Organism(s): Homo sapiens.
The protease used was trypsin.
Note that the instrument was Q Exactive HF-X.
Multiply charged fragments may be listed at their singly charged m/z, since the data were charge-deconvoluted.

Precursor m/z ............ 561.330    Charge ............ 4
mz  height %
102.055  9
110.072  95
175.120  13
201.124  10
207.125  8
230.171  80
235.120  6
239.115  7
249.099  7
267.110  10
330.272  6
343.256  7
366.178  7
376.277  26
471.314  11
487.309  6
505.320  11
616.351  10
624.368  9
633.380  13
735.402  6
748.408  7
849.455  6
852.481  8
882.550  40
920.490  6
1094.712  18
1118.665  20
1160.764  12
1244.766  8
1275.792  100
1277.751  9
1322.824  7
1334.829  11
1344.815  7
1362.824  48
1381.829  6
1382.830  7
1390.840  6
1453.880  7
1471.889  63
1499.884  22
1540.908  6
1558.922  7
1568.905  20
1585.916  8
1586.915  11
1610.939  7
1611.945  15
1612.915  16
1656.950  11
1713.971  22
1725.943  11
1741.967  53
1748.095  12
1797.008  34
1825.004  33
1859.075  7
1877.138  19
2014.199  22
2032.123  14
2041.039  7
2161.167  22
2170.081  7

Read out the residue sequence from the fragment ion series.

The precursor, m/z 561.330 with charge state 4+, has neutral mass 2241.291 Da.

y series read C-terminus first; origin at water plus a proton (19.018):
y1 376.277: +357.259 = K(+229.16)
y2 505.320: +129.043 = E
y3 633.380: +128.060 = Q
y4 748.408: +115.028 = D
y5 849.455: +101.047 = T
y6 920.490: +71.035 = A
y7 1277.751: +357.261 = K(+229.16)
y8 1390.840: +113.089 = L/I
y9 1748.095: +357.255 = K(+229.16)
y10 1877.138: +129.043 = E
y11 2014.199: +137.061 = H
The last y ion falls 228.10 short of MH+, which corresponds to tentatively D + L/I, or E + V, or M + P, or N + N, order unknown

b series, N-terminal residue first, counted from a proton (1.007):
b ion 366.178: +365.171 = a gap that this step does not resolve
b ion 852.481: +486.303 = tentatively E + K(+229.16), order unknown
b ion 1322.824: +470.343 = tentatively K(+229.16) + L/I, order unknown

These steps get as far as <228.10>HEK[+229.1629]LK[+229.1629]ATDQEK[+229.1629], leaving the gaps open. Mass does not tell L from I, so L stands for either.

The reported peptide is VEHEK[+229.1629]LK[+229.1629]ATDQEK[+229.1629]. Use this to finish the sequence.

VE accounts for the 228.10 gap (calc. 228.111).
Whole peptide: calculated 2241.294 Da, measured 2241.291.

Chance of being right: 99%
Labelled peaks:
immonium E: 102.055
immonium H: 110.072
a2: 201.124
intact tag: 230.171
b3: 366.178
y1: 376.277
y2-H2O: 487.309
y2: 505.320
y3-NH3: 616.351
int(HEK[+229.1629]): 624.368
y3: 633.380
y4: 748.408
y5: 849.455
b5: 852.481
y6: 920.490
y7: 1277.751
b7: 1322.824
y8: 1390.840
y9: 1748.095
y10: 1877.138
y11: 2014.199